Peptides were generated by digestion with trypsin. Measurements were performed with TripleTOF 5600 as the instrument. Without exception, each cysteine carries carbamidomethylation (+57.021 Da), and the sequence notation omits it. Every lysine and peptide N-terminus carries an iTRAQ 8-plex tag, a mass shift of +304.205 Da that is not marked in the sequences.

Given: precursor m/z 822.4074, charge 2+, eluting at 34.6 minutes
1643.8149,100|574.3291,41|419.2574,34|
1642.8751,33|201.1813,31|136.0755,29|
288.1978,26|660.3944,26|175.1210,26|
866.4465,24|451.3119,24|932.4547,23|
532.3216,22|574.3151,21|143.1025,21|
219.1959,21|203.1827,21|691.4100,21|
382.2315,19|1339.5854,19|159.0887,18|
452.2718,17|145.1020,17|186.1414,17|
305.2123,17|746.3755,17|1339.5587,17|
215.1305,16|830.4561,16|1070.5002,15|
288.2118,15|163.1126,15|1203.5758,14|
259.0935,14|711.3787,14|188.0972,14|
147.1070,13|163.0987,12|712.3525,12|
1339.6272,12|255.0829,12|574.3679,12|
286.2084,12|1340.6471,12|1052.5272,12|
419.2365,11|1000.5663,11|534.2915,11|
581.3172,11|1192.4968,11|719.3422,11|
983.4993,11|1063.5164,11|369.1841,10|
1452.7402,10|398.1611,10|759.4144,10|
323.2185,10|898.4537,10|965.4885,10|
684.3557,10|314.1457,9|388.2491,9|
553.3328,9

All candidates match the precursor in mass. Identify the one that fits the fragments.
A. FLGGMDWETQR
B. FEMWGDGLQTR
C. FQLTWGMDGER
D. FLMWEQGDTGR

The answer is B. The b and y ion matches total 2 for A, 9 for B, 2 for C and 1 for D.

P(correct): 99%
Explained peaks: 175.1210 [y1], 305.2123 [cleaved tag], 553.3328 [a2], 574.3291 [y5], 581.3172 [b2], 684.3557 [a3], 712.3525 [b3], 746.3755 [y7], 898.4537 [b4], 932.4547 [y8], 1063.5164 [y9], 1070.5002 [b6], 1643.8149 [prec]